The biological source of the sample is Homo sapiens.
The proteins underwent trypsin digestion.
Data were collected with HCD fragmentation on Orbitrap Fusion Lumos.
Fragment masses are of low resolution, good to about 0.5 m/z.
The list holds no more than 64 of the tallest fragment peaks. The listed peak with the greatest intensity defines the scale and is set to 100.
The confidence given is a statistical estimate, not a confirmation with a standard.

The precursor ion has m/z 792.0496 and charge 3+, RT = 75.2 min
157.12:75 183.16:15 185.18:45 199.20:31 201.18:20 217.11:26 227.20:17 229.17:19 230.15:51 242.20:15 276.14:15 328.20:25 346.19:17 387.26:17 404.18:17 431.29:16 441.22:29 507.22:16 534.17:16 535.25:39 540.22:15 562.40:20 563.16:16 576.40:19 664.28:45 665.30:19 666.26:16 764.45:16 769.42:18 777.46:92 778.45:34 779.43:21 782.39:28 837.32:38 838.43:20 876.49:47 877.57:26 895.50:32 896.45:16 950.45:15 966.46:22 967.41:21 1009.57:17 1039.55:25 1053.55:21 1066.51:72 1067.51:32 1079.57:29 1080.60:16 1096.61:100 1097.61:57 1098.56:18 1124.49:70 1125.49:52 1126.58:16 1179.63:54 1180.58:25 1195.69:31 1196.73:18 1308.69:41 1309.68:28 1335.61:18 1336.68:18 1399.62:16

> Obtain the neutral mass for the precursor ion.
2373.127 Da. Working: subtract the proton mass 1.00728 from the m/z, then multiply by 3.

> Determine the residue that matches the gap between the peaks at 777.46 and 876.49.
Measured gap 99.03 versus residue mass 99.07: a match to valine (V).

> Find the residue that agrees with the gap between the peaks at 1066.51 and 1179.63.
That is a gap of 113.12, so it matches leucine or isoleucine (L/I) (residue mass 113.08).

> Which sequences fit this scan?
TKPMYDGGTDIVGYVLEMQEK
Assignment confidence: 99%

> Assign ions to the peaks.
  230.15 b2
  276.14 y2
  387.26 y3-NH3
  404.18 y3
  441.22 b4-NH3
  534.17 b10++
  535.25 y4
  664.28 y5
  665.30 y5 isotope
  777.46 y6
  778.45 y6 isotope
  782.39 y14-H2O++
  876.49 y7
  1039.55 y8
  1066.51 b10
  1067.51 b10 isotope
  1079.57 y9-NH3
  1080.60 y9-NH3 isotope
  1096.61 y9
  1097.61 y9 isotope
  1179.63 b11
  1180.58 b11 isotope
  1195.69 y10
  1196.73 y10 isotope
  1308.69 y11
  1309.68 y11 isotope
  1335.61 b13
  1336.68 b13 isotope

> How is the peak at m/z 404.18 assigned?
Identity of m/z 404.18: y3 - the last 3 residues (QEK), charge 1+.